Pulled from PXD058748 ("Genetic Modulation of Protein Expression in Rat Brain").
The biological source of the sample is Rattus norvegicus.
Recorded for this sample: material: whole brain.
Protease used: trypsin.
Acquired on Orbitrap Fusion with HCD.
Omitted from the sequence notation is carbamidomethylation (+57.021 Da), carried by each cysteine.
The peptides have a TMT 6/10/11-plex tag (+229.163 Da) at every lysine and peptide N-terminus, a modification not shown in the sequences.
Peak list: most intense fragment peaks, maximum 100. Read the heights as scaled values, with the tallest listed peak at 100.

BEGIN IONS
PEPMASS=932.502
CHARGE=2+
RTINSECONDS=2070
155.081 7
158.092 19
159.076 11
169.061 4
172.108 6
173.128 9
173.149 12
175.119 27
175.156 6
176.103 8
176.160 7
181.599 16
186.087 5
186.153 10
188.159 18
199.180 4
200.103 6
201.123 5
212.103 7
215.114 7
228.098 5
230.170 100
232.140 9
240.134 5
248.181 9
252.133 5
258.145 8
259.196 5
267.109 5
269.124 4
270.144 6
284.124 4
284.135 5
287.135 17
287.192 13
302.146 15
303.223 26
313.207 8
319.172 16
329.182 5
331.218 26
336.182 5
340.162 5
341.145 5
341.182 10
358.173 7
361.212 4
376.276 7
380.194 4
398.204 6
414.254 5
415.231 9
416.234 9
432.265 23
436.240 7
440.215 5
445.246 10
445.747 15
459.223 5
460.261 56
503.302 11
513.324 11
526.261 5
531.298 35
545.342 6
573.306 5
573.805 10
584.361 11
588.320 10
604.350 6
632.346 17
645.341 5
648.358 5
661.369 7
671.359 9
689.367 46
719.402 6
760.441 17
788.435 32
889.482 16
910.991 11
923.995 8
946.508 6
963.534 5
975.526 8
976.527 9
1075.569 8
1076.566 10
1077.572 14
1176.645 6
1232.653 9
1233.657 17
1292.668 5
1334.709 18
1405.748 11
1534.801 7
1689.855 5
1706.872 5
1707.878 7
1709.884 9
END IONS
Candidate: TEATGVTGQASSLLSGR
Reliability: confident
Intensity explained: 58%
Bonds covered: 13 of 16
Peak assignments:
m/z 230.170: cleaved tag
m/z 460.261: b2
m/z 689.367: b5
m/z 531.298: b3
m/z 788.435: b6
m/z 175.119: y1
m/z 303.223: a1
m/z 331.218: b1
m/z 158.092: y1-NH3
m/z 760.441: a6
m/z 287.135: internal TGQ
m/z 632.346: b4
m/z 319.172: y3
m/z 889.482: b7
m/z 302.146: y3-NH3
m/z 503.302: a3
m/z 159.076: internal TG
m/z 1076.566: y11
m/z 588.320: y12^2
m/z 173.128: internal VT-CO
m/z 232.140: y2
m/z 976.527: y10 iso1
m/z 415.231: y4-NH3
m/z 671.359: b5-H2O
m/z 975.526: y10
m/z 923.995: precursor-NH3^2
m/z 258.145: internal TGV
m/z 661.369: a5
m/z 358.173: internal TGQA
m/z 215.114: y2-NH3
m/z 172.108: internal QA-CO
m/z 719.402: y7
m/z 545.342: y5
m/z 946.508: b8
m/z 604.350: a4
m/z 200.103: internal QA
m/z 329.182: internal ATGV
m/z 201.123: internal VT
m/z 240.134: internal TGV-H2O
m/z 186.087: internal GQ
m/z 269.124: internal TGQ-H2O